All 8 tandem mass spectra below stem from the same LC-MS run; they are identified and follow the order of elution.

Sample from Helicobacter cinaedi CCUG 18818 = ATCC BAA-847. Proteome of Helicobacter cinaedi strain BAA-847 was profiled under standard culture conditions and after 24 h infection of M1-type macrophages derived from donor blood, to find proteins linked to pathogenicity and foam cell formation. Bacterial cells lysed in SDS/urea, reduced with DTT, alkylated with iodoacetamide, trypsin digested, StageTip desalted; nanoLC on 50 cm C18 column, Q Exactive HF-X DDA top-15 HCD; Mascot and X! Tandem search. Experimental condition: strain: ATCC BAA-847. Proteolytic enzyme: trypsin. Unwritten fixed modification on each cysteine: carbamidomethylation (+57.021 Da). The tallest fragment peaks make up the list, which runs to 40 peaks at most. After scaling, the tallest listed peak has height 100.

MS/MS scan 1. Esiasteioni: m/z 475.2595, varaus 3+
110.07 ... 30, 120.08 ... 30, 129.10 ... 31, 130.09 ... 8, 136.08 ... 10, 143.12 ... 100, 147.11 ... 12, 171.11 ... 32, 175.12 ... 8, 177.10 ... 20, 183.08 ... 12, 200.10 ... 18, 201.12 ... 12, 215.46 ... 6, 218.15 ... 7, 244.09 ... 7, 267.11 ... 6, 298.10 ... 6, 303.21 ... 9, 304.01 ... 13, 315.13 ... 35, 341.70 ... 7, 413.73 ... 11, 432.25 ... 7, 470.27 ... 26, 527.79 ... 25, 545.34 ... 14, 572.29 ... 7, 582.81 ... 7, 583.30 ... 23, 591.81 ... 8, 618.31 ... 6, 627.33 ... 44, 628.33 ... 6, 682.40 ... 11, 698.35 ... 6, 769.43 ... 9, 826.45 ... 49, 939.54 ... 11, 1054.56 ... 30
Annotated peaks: 110.07 imm. H, 129.10 y1-H2O, 130.09 y1-NH3, 143.12 a2, 147.11 y1, 171.11 b2, 200.10 int AQ, 244.09 int QD, 303.21 y2, 315.13 int AQD, 341.70 y5^2, 413.73 y7^2, 432.25 y3, 470.27 y8^2, 527.79 y9^2, 545.34 y4, 582.81 y10-H2O^2, 583.30 y10-NH3^2, 591.81 y10^2, 627.33 y11^2, 682.40 y5, 769.43 y6, 826.45 y7, 939.54 y8, 1054.56 y9
Best candidate: AVAQDIGSHIERK
Match confidence: 99%
Competing matches: nothing close
Cleavages seen: 11 of 12
Precursor neutral mass: 1422.757 Da

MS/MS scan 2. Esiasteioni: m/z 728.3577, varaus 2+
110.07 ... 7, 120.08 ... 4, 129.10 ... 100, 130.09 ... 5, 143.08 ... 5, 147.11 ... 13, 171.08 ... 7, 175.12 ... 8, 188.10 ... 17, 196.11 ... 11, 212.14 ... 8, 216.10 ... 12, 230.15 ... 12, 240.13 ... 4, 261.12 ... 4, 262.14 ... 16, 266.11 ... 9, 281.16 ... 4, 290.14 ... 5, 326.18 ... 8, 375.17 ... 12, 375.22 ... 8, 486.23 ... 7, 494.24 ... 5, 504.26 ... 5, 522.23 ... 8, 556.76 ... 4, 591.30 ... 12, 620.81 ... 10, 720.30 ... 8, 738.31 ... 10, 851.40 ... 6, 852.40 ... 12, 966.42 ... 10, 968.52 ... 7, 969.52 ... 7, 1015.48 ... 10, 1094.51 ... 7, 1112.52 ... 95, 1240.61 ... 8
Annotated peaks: 120.08 imm. F, 129.10 y1-H2O, 130.09 y1-NH3, 147.11 y1, 188.10 a2, 212.14 int TK-H2O, 216.10 b2, 230.15 int TK, 261.12 int PY, 262.14 y2, 326.18 b3-H2O, 375.17 int PYN, 375.22 y3, 504.26 y4, 522.23 int PYNF, 556.76 y9^2, 591.30 y5, 620.81 y10^2, 738.31 int PYNFSE, 852.40 y7, 1015.48 y8, 1094.51 y9-H2O, 1112.52 y9, 1240.61 y10
Best candidate: NTKPYNFSEIDK
Match confidence: 99%
Competing matches: nothing close
Cleavages seen: 9 of 11
Precursor neutral mass: 1454.701 Da

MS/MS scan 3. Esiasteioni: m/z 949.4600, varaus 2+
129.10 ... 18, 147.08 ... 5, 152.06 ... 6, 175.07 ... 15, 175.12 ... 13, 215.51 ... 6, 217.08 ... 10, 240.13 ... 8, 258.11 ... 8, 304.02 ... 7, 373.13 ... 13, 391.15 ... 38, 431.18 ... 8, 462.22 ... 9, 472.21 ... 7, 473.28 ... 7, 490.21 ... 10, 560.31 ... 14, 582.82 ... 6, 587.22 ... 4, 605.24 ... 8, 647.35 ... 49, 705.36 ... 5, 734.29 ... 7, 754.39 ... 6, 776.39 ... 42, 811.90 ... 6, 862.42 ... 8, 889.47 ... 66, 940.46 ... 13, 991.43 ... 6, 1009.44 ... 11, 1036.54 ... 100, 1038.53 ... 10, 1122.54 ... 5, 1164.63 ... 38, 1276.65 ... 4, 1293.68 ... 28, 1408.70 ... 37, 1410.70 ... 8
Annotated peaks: 147.08 a2, 175.07 b2, 175.12 y1, 217.08 int TD, 258.11 b3-H2O, 373.13 b4-H2O, 391.15 b4, 431.18 int TDVD, 462.22 a5, 472.21 b5-H2O, 473.28 y4, 490.21 b5, 560.31 y5, 582.82 y10^2, 605.24 b6, 647.35 y6, 734.29 b7, 754.39 y13^2, 776.39 y7, 811.90 y14^2, 889.47 y8, 940.46 precursor-H2O^2, 991.43 b9-H2O, 1009.44 b9, 1036.54 y9, 1122.54 b10, 1164.63 y10, 1276.65 y11-NH3, 1293.68 y11, 1408.70 y12
Best candidate: SSTDVDEKFLESSGQIR
Match confidence: 99%
Competing matches: nothing close
Cleavages seen: 13 of 16
Precursor neutral mass: 1896.905 Da

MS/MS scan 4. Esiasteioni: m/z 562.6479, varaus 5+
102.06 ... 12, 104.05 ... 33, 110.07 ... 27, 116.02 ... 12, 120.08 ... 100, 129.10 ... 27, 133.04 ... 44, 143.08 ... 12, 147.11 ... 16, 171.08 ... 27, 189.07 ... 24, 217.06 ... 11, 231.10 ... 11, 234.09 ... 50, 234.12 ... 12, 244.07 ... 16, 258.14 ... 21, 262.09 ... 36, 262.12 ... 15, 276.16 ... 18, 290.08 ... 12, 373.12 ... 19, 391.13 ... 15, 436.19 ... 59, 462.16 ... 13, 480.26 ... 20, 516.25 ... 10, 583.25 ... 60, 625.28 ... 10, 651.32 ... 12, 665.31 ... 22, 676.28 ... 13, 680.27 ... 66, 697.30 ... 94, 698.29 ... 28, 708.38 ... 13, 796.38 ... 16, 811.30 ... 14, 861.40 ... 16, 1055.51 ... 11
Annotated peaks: 102.06 imm. E, 104.05 imm. M, 110.07 imm. H, 120.08 imm. F, 129.10 y1-H2O, 133.04 a1, 147.11 y1, 231.10 int TE, 234.09 a2, 234.12 int NF-CO, 244.07 b2-H2O, 258.14 y2-H2O, 262.09 b2, 262.12 int NF, 276.16 y2, 290.08 int CE, 373.12 b3-H2O, 391.13 b3, 436.19 y3, 462.16 b4, 583.25 y4, 680.27 y5-NH3, 697.30 y5
Best candidate: CTEAVDNHVEEHKLGDFMNFCEK
Match confidence: 90%
Competing matches: nothing close
Cleavages seen: 8 of 22
Precursor neutral mass: 2808.203 Da

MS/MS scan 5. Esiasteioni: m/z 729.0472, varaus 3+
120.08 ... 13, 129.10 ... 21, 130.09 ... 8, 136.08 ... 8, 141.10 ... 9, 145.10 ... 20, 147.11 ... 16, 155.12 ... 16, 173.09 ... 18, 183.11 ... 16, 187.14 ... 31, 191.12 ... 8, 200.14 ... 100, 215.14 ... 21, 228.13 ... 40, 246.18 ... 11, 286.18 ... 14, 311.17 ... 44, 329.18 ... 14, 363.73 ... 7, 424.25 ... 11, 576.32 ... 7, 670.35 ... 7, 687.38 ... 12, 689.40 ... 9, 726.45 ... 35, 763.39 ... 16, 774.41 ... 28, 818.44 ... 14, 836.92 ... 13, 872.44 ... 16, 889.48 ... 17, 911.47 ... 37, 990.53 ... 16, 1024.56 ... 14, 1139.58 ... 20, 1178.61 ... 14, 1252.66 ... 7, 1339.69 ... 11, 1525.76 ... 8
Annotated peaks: 120.08 imm. F, 129.10 y1-H2O, 130.09 y1-NH3, 147.11 y1, 187.14 int IT-CO, 200.14 a2, 215.14 int IT, 228.13 b2, 246.18 y2, 286.18 int TIA, 311.17 b3-H2O, 329.18 b3, 424.25 b4-H2O, 670.35 y12^2, 687.38 y6, 763.39 y14^2, 774.41 y7, 836.92 y15^2, 872.44 y16^2, 911.47 y8, 1024.56 y9, 1139.58 y10, 1252.66 y11, 1339.69 y12, 1525.76 y14
Best candidate: NITIAFGESLDIHSNAQQVK
Match confidence: 99%
Competing matches: nothing close
Cleavages seen: 14 of 19
Precursor neutral mass: 2184.120 Da

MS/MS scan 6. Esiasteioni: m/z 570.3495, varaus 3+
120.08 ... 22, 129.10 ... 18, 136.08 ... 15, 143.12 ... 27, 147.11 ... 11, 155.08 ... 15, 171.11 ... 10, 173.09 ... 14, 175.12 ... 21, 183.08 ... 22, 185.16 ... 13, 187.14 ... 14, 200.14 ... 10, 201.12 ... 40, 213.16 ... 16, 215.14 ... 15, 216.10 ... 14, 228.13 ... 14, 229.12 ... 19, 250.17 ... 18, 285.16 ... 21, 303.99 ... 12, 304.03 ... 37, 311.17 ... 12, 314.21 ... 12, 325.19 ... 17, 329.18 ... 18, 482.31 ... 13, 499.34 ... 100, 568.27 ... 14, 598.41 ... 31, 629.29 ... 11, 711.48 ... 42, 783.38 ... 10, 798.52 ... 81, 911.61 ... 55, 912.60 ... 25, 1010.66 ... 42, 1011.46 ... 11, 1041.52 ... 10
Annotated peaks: 143.12 int GL-CO, 171.11 int GL, 173.09 a2, 175.12 y1, 183.08 b2-H2O, 185.16 int IV-CO, 187.14 int TI-CO, 200.14 int LN-CO, 201.12 int LS, 213.16 int IV, 215.14 int TI, 216.10 int NT, 228.13 int LN, 250.17 y4^2, 285.16 int GLN, 311.17 int LNT-H2O, 314.21 int TIV, 329.18 int LNT, 482.31 y4-NH3, 499.34 y4, 568.27 b6-H2O, 598.41 y5, 711.48 y6, 798.52 y7, 911.61 y8, 1010.66 y9
Best candidate: EAGLNTIVLSLVPVKR
Match confidence: 90%
Competing matches: nothing close
Cleavages seen: 7 of 15
Precursor neutral mass: 1708.027 Da

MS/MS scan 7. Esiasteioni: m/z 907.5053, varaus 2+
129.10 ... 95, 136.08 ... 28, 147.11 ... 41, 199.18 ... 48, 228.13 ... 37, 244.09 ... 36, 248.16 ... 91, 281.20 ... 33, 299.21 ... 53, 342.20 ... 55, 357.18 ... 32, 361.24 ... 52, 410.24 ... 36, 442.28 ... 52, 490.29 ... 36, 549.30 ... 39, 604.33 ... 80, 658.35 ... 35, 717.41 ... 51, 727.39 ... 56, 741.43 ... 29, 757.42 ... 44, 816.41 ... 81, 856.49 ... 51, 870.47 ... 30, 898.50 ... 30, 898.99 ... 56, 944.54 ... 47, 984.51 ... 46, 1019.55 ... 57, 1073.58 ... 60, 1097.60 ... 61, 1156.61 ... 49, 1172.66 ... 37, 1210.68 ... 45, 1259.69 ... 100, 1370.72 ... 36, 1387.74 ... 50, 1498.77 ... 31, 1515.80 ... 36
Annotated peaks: 129.10 y1-H2O, 147.11 y1, 228.13 int VQ, 244.09 int EN, 248.16 y2, 281.20 b3-H2O, 299.21 b3, 357.18 int ENL, 361.24 y3, 410.24 b4-NH3, 490.29 y4, 549.30 b10^2, 604.33 y5, 717.41 y6, 727.39 b13^2, 741.43 b7, 870.47 b8, 898.50 precursor-H2O^2, 898.99 precursor-NH3^2, 944.54 y8, 984.51 b9, 1073.58 y9, 1097.60 b10, 1172.66 y10, 1210.68 b11, 1259.69 y11, 1370.72 y12-NH3, 1387.74 y12, 1498.77 y13-NH3, 1515.80 y13
Best candidate: KAVQQSVENLLNELTK
Match confidence: 99%
Competing matches: nothing close
Cleavages seen: 13 of 15
Precursor neutral mass: 1812.996 Da

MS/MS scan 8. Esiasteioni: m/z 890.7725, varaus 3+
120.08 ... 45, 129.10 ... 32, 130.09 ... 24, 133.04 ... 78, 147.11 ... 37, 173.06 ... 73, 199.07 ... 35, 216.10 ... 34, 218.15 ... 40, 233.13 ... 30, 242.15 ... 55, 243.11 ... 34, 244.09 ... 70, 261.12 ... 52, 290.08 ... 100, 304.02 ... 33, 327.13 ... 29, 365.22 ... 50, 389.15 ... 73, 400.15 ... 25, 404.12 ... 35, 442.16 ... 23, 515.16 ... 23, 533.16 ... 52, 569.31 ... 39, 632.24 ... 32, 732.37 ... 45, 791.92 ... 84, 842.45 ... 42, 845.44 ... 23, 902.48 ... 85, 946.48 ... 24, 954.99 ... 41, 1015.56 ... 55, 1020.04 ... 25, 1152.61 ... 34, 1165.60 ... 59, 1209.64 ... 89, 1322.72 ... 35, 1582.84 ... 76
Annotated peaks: 120.08 imm. F, 129.10 y1-H2O, 130.09 y1-NH3, 133.04 imm. C(cam), 147.11 y1, 173.06 b2, 216.10 a3, 218.15 y2, 233.13 int PY-CO, 242.15 int LQ, 243.11 int QN, 244.09 b3, 261.12 int PY, 290.08 int CE, 365.22 y3, 389.15 int CEV, 404.12 b4, 515.16 b5-H2O, 533.16 b5, 569.31 y5, 632.24 b6, 732.37 y6, 791.92 y14^2, 842.45 y15^2, 845.44 y7, 902.48 y8, 954.99 y17-NH3^2, 1015.56 y9, 1020.04 y18^2, 1152.61 y10, 1209.64 y11, 1322.72 y12, 1582.84 y14
Best candidate: DGACEVLQNTPYLGHLGLYGFFAK
Match confidence: 99%
Competing matches: nothing close
Cleavages seen: 18 of 23
Precursor neutral mass: 2669.296 Da